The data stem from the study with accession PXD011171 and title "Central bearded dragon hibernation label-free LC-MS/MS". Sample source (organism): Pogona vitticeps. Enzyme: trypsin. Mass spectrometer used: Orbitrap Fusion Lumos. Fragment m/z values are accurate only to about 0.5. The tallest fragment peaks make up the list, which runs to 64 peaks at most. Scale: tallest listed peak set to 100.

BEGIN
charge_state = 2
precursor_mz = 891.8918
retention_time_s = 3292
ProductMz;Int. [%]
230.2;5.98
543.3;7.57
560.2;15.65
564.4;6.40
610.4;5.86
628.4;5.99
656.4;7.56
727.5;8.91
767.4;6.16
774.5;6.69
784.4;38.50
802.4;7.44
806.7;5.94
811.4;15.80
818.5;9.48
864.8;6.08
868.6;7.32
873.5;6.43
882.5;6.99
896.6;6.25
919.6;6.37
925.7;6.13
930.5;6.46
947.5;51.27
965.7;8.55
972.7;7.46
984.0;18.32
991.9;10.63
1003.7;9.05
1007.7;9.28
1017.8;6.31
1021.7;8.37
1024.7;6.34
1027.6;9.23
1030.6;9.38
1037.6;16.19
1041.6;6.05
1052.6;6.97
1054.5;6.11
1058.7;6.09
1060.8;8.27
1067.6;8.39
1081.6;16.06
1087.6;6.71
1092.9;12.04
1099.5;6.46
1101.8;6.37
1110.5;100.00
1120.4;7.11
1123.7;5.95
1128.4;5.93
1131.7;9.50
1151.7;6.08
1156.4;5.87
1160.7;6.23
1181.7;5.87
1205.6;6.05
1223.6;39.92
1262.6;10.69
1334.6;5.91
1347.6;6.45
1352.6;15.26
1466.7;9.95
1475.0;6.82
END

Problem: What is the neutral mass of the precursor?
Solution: That works out to 1781.769 Da: (m/z − 1.00728) × 2.

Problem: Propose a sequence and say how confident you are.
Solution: DNSNEIYYGYNGAFR [0.99]

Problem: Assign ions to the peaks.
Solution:
1110.5 y9
947.5 y8
1223.6 y10
784.4 y7
560.2 b5
1352.6 y11
1466.7 y12
818.5 b7-H2O
727.5 y6
543.3 b5-NH3
656.4 b6-NH3
930.5 y8-NH3
564.4 y5
767.4 y7-NH3
1205.6 y10-H2O
230.2 b2
1334.6 y11-H2O

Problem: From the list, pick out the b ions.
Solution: b2 and b5.

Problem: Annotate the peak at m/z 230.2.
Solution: The annotation at m/z 230.2 is b2, which stands for the first 2 residues (DN), charge 1+.

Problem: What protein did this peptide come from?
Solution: Serotransferrin (TF, A0A6J0T3Z2), residues 532 to 546; the same sequence is also encoded elsewhere (other genes: 1).

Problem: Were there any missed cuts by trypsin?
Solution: The peptide contains none.